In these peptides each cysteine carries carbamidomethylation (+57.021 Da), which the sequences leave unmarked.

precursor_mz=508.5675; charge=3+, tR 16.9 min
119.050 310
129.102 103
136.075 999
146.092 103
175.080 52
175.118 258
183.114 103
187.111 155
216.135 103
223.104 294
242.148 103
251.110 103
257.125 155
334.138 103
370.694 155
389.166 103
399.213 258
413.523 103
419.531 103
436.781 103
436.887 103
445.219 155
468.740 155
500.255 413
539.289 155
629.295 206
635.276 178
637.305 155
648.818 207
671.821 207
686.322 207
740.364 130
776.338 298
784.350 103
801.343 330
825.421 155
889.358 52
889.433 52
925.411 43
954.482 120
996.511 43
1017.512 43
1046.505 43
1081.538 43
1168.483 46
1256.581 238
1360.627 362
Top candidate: YSQQQLM[+15.9949]ETSHR
Assignment confidence: 0.99
Elemental formula: C62H98N20O23S | Monoisotopic mass: 1522.6834 Da | Error: -1.8 ppm | Matched intensity: 55% | Bond coverage: 8 of 11 | Source protein: Beta-galactosidase (lacZ, P00722) | Order not shown by the fragments: S10-H11
Assignments: 175.12 y1; 399.21 y3; 500.26 y4; 629.30 y5; 776.34 y6; 889.43 y7; 445.22 y7 2+; 637.31 y10 2+; 1360.63 y11; 635.28 b5; 825.42 y7-CH4SO; 1081.54 y9-CH4SO; 1256.58 y10-NH3; 671.82 y11-H2O 2+; 223.10 a2; 257.13 int(QQ); 136.08 imm Y

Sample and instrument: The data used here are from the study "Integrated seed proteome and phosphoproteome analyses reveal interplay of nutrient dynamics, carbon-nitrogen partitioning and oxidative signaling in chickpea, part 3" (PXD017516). The sample analysed here came from Cicer arietinum. Protease used: trypsin. MS instrument: TripleTOF 6600.